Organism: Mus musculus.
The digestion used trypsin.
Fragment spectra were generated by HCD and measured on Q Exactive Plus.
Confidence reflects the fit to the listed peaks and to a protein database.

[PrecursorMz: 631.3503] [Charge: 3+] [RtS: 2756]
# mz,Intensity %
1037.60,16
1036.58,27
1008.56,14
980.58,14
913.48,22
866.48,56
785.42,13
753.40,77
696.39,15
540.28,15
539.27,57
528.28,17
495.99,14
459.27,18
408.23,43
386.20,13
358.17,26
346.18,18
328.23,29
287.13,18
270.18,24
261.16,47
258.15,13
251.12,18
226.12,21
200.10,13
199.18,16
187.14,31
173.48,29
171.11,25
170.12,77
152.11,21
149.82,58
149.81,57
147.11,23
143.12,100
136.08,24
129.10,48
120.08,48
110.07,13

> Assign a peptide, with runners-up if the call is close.
AVGTQALSGAGLLK(+86.04)MFNK (90%)

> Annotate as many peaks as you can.
120.08: F immonium | 129.10: y1-H2O | 143.12: a2 | 147.11: y1 | 171.11: b2 | 200.10: QA internal | 258.15: VGT internal | 261.16: y2 | 287.13: GTQ internal | 328.23: LK(+86.04) internal | 346.18: K(+86.04)M internal | 358.17: GTQA internal | 386.20: VGTQ internal | 408.23: y3 | 459.27: LK(+86.04)M internal | 528.28: b6 | 539.27: y4 | 753.40: y5 | 785.42: b9 | 866.48: y6 | 913.48: b11 | 1008.56: b12-H2O | 1036.58: y8

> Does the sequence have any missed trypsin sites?
Count: 0.

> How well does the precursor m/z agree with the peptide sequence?
The expected m/z is 631.3485, making the error +2.8 ppm.

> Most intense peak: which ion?
Ion a2 is the peak at m/z 143.12: the first 2 residues (AV), charge 1+, minus CO.

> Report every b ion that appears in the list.
b2, b6, b9 and b11.